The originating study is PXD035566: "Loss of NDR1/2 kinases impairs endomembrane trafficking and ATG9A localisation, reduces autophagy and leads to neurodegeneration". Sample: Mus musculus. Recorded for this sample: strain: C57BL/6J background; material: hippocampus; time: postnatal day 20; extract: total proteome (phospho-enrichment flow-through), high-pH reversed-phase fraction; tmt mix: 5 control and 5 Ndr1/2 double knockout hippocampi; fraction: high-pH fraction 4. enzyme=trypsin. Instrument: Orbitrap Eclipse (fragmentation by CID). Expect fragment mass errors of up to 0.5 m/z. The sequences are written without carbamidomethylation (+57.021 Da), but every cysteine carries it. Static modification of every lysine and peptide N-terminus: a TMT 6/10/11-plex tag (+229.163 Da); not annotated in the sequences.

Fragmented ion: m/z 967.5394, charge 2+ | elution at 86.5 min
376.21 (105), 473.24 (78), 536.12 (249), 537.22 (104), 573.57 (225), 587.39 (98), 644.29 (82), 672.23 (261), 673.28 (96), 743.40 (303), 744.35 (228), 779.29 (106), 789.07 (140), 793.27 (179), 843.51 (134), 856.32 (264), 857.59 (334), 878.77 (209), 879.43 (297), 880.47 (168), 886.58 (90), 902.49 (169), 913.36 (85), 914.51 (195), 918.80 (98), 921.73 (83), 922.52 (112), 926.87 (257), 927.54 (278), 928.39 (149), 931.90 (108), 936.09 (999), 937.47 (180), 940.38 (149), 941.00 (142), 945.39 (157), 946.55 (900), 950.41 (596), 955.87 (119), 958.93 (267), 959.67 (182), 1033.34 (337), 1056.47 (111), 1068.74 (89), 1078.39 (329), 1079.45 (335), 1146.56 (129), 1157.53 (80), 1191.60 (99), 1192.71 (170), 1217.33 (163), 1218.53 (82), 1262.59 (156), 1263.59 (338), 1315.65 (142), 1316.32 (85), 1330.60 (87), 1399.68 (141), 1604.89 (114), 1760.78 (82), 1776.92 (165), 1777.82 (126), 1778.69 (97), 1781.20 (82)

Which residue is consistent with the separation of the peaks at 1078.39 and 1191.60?
A residue mass of 113.08, that of leucine or isoleucine (L/I), matches the observed gap of 113.21.

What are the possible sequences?
TNQVAIAQTLECK [0.99]

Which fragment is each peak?
376.21 → y1
536.12 → y2
537.22 → y2 isotope
644.29 → a4
672.23 → b4
673.28 → b4 isotope
743.40 → b5
856.32 → b6
879.43 → y5
880.47 → y5 isotope
927.54 → b7
928.39 → b7 isotope
1078.39 → y7
1191.60 → y8
1262.59 → y9

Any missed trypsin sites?
Zero.

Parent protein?
Nocturnin (Noct, O35710), residues 260 to 272.